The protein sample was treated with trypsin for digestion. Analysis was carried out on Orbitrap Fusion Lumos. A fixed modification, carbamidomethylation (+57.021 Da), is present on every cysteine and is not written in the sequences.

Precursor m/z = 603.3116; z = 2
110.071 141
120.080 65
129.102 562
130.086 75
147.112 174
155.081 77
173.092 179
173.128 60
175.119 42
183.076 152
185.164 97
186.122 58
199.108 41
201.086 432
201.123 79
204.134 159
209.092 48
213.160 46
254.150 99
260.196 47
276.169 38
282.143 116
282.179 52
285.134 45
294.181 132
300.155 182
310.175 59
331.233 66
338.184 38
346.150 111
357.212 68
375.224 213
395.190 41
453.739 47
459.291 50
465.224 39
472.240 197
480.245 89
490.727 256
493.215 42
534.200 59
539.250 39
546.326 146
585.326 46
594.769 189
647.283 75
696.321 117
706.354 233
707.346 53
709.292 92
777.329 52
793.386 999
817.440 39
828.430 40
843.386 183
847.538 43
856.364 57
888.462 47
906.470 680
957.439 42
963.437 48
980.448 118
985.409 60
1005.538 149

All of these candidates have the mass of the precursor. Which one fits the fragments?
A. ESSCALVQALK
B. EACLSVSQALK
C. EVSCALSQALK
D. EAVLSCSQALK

Option D, EAVLSCSQALK. The b and y ions that match come to 4 for A, 7 for B, 5 for C and 12 for D.

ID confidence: 0.99
Marked peaks:
m/z 147.11: y1
m/z 260.20: y2
m/z 331.23: y3
m/z 459.29: y4
m/z 546.33: y5
m/z 706.35: y6
m/z 793.39: y7
m/z 906.47: y8
m/z 453.74: y8++
m/z 1005.54: y9
m/z 201.09: b2
m/z 300.16: b3
m/z 129.10: y1-H2O
m/z 130.09: y1-NH3
m/z 888.46: y8-H2O
m/z 183.08: b2-H2O
m/z 282.14: b3-H2O
m/z 173.09: a2
m/z 173.13: int. LS-CO
m/z 185.16: int. VL-CO
m/z 201.12: int. LS
m/z 213.16: int. VL
Probable co-eluting peptide: EPHFTDFEGK, charge 2, m/z 603.77; its peaks: y2 204.13, y4 480.25, y6 696.32, y7 843.39, y8 980.45